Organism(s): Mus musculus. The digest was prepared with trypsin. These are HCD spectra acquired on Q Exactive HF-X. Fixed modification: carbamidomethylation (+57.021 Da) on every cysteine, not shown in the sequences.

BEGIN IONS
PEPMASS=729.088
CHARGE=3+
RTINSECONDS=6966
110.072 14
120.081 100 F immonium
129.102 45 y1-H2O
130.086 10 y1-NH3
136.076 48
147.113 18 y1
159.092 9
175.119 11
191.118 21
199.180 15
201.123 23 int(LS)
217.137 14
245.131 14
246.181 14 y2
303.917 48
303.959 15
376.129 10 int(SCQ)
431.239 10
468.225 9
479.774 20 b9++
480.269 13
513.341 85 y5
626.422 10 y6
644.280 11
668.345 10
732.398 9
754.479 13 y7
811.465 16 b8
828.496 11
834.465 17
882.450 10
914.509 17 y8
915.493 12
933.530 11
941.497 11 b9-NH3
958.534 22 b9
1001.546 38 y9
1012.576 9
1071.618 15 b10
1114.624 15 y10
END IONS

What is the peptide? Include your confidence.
{"QLLKDAAAFLLSCQIPGLVK": 0.99}

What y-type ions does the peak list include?
y1, y2, y5, y6, y7, y8, y9 and y10.

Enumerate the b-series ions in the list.
b8, b9 and b10.

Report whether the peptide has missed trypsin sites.
Cleavage was missed after K4, for a total of 1.

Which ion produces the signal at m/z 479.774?
The m/z 479.774 peak is b9++, meaning the first 9 residues (QLLKDAAAF), charge 2+.